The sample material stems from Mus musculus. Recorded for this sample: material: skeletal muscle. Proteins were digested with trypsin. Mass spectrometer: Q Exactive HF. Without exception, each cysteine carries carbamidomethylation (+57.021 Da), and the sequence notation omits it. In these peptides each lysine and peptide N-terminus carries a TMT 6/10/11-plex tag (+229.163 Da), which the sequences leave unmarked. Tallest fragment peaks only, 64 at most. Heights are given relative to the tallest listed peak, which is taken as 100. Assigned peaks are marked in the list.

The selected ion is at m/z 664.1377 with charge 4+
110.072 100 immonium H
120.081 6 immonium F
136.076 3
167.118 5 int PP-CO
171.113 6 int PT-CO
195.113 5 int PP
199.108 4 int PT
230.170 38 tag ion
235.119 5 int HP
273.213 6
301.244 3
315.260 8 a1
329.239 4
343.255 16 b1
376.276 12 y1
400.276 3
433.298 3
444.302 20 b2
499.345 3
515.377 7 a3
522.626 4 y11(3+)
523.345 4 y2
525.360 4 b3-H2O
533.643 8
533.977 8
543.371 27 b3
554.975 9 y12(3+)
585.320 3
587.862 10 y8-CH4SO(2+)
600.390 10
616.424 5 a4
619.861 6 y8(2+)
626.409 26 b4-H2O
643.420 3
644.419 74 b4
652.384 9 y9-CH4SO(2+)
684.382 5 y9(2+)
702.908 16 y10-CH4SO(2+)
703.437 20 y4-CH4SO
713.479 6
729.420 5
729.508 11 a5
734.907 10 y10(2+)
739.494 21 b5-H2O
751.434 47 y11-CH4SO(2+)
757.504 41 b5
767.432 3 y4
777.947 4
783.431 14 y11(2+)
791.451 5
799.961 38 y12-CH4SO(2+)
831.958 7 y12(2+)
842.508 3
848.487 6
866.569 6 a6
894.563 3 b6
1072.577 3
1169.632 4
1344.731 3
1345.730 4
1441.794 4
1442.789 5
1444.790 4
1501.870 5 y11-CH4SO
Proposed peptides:
  LTVTLHPPPTETTLRPM(ox)FK 99%
Modifications: oxidation on M17; Calculated mass: 2652.5079 Da; Precursor mass error: +5.2 ppm; Bonds covered: 14 of 18; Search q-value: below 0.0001; Protein match: Titin (Ttn, A2ASS6); Position in protein: 33568-33586; Precursor neutral mass: 2652.522 Da